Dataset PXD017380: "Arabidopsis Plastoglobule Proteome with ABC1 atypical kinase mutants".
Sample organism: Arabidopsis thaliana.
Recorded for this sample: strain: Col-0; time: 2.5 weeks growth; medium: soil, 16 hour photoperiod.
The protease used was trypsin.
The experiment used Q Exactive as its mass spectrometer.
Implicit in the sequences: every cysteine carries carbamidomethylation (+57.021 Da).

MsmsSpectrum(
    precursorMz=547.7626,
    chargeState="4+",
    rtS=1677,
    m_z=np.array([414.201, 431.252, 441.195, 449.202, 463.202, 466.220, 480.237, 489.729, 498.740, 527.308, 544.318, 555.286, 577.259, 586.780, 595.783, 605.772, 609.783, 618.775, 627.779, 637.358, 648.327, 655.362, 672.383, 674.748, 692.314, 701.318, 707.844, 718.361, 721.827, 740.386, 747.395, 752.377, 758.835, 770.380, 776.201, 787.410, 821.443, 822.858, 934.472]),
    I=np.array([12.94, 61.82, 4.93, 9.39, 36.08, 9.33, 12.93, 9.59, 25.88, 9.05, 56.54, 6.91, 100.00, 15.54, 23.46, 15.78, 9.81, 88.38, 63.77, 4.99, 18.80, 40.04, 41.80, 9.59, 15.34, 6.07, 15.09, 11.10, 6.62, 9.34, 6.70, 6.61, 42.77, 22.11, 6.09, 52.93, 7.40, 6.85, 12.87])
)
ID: HS(+27.99)GRPGGM(+15.99)TVETFDQLQQR
Estimated probability: 15%
Alternatives: (+27.99)-HSGRP(+15.99)GGMTVETFDQLQQR, probability 10%; (+27.99)-HSGRPGGM(+15.99)TVETFDQLQQR, probability 10%
Observed mass: 2187.021 Da
Fragment annotation for the leading candidate: b9++ 463.202, b4+ 466.220, y4+ 544.318, b11++ 577.259, b12-H2O++ 618.775, b12++ 627.779, y5-NH3+ 655.362, y5+ 672.383, b13-H2O++ 692.314, b13++ 701.318, b14++ 758.835, y6-NH3+ 770.380, y6+ 787.410, b15++ 822.858, y7+ 934.472